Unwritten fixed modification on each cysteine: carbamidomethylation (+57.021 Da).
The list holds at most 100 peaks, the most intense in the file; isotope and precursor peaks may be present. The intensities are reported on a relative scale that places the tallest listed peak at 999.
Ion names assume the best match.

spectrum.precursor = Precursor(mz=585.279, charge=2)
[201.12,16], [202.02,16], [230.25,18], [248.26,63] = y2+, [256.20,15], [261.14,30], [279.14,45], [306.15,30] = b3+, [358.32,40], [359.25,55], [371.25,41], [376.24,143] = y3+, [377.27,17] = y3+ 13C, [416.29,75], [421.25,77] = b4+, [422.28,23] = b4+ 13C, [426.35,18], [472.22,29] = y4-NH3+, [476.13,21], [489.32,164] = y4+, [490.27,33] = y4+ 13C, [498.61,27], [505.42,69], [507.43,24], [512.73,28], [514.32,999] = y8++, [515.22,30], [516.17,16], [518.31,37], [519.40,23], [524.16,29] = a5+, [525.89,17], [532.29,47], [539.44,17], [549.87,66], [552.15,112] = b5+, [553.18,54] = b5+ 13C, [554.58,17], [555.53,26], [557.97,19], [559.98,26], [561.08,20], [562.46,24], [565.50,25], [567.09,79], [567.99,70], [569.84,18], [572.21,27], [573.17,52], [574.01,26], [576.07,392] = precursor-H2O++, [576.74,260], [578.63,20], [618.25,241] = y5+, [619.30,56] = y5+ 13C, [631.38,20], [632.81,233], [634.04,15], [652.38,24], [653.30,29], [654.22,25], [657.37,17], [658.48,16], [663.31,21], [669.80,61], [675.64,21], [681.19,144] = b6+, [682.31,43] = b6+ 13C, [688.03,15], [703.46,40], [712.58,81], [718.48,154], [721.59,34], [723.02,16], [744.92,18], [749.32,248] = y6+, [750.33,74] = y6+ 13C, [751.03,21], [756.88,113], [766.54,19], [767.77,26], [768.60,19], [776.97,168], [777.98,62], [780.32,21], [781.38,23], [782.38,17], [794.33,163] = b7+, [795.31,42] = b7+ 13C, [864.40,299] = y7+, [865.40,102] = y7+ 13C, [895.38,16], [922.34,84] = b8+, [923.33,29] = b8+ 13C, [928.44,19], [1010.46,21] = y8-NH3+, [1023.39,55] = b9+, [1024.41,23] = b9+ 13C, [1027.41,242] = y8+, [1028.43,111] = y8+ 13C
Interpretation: AAYDMEIQTK (99%)
Molecular formula: C50H80N12O18S
Calculated monoisotopic mass: 1168.5434 Da
Backbone bonds with an ion: 8 of 9
Order taken from the database: none

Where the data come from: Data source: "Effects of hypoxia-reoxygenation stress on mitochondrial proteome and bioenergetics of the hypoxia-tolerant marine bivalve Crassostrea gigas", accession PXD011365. Biological source: Magallana gigas. Digestion: trypsin. MS2 resolution: low (0.5 m/z tolerance).